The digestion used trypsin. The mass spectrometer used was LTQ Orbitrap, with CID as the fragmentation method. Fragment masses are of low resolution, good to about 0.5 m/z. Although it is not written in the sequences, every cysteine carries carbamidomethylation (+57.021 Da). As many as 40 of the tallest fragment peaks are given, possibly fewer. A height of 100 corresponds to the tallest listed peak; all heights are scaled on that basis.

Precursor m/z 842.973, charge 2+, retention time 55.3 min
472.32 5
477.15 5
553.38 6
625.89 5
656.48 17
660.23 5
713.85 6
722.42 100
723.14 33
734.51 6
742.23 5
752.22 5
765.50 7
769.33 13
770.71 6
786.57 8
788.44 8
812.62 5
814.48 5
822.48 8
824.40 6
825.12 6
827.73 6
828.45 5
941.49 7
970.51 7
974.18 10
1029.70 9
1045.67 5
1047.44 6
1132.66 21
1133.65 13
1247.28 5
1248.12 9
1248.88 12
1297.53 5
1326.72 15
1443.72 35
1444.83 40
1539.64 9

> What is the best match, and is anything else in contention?
LKPVDCTTNPSIVLK 0.99

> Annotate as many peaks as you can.
y4 at 472.32 | y6 at 656.48 | y10 at 1132.66 | y13 at 1443.72 | y13++ at 722.42 | y14++ at 786.57 | b5 at 553.38 | b7 at 814.48 | b9 at 1029.70 | b12 at 1326.72 | y10 isotope at 1133.65

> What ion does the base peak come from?
mz=722.42; ion=y13++; description=the last 13 residues (PVDCTTNPSIVLK), charge 2+

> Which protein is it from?
Transaldolase (tal, B5ZQY2, Rhizobium leguminosarum), residues 27 to 41.